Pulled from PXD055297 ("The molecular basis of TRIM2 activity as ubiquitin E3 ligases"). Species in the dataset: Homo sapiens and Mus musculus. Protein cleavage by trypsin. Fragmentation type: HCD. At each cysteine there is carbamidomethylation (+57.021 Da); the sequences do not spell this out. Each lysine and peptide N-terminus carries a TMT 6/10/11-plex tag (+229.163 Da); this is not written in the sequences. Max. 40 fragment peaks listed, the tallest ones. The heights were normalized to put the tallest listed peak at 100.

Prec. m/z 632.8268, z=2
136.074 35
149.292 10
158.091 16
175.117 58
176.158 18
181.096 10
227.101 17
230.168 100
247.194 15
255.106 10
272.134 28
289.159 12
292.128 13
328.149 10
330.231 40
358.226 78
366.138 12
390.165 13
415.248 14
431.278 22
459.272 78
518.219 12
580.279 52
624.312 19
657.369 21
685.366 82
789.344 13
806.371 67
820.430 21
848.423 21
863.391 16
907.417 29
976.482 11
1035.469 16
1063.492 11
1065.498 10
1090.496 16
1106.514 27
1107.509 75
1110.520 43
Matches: {"QTPEYQNR": "confident"}
Modifications: only the fixed ones; Formula: C51[13C]4H86N15[15N]O18; Calculated mass: 1263.6411 Da; Precursor mass error: -1.6 ppm; Bond coverage: 6 of 7; From protein: Lysosomal acid phosphatase (Acp2, P24638); Position in protein: 171-178; Observed mass: 1263.639 Da; Residues whose order the peaks leave open: P3-E4
Marked peaks:
136.074 35 immonium Y
149.292 10 ?
158.091 16 y1-NH3
175.117 58 y1
176.158 18 ?
181.096 10 ?
227.101 17 internal PE
230.168 100 tag ion
247.194 15 ?
255.106 10 ?
272.134 28 y2-NH3
289.159 12 y2
292.128 13 internal YQ
328.149 10 internal TPE
330.231 40 a1
358.226 78 b1
366.138 12 ?
390.165 13 internal PEY
415.248 14 ?
431.278 22 a2
459.272 78 b2
518.219 12 internal PEYQ
580.279 52 y4
624.312 19 prec-NH3²⁺
657.369 21 a4
685.366 82 b4
789.344 13 y6-NH3
806.371 67 y6
820.430 21 a5
848.423 21 b5
863.391 16 ?
907.417 29 y7
976.482 11 b6
1035.469 16 ?
1063.492 11 ?
1065.498 10 ?
1090.496 16 ?
1106.514 27 ?
1107.509 75 ?
1110.520 43 ?